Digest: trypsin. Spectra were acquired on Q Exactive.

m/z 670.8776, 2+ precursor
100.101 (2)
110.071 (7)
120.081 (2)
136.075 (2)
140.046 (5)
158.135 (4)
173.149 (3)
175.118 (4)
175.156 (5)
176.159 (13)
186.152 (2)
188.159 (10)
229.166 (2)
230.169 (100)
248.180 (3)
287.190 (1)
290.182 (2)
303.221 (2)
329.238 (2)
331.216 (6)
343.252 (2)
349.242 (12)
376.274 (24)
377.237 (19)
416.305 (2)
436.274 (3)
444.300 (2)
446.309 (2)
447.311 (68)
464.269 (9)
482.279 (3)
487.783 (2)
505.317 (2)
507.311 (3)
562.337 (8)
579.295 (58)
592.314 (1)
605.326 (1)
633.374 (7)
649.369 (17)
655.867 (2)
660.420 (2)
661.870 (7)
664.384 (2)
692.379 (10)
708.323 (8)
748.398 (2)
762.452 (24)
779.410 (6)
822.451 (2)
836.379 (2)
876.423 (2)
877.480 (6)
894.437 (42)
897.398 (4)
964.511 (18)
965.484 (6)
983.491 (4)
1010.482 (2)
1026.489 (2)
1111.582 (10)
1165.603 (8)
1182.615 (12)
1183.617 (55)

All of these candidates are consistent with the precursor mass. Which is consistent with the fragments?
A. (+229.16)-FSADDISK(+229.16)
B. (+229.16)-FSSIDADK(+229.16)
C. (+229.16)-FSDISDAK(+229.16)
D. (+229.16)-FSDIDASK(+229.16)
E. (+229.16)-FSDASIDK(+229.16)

Option C, (+229.16)-FSDISDAK(+229.16). In terms of matched b and y ions, the counts are 6 for A, 9 for B, 13 for C, 10 for D and 8 for E.

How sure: secure
Ions assigned:
mz,ion
376.274,y1
447.311,y2
562.337,y3
649.369,y4
762.452,y5
877.480,y6
964.511,y7
377.237,b1
464.269,b2
579.295,b3
692.379,b4
779.410,b5
894.437,b6
876.423,b6-H2O
349.242,a1
436.274,a2
664.384,a4
661.870,prec-H2O²⁺
120.081,imm. F
230.169,whole tag